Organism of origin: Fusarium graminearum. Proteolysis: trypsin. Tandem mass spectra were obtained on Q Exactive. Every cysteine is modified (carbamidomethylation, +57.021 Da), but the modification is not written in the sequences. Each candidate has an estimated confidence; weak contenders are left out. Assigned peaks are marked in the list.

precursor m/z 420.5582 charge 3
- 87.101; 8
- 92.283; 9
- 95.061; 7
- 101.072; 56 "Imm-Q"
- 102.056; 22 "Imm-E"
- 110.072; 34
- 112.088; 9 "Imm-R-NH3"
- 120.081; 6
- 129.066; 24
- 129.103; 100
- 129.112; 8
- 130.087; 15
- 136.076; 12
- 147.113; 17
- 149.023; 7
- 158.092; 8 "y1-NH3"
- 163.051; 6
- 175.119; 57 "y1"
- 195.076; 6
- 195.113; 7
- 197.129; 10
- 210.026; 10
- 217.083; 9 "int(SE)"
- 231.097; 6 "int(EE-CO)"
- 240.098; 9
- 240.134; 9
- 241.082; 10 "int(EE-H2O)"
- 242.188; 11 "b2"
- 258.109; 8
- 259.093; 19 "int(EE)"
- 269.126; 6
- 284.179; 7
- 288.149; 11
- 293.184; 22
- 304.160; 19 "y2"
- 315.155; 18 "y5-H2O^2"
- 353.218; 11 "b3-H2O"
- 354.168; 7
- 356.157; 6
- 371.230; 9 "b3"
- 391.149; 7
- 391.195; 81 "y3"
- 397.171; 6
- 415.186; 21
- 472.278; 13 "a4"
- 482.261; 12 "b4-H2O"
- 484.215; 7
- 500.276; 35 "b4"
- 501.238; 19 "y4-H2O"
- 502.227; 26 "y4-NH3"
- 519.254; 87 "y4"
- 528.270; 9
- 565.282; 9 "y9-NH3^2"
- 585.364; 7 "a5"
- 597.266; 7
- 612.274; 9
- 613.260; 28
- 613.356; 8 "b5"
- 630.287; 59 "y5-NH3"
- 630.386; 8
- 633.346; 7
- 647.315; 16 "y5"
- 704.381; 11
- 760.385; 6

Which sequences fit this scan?
1) LKEEIQQSER (firm, 99%)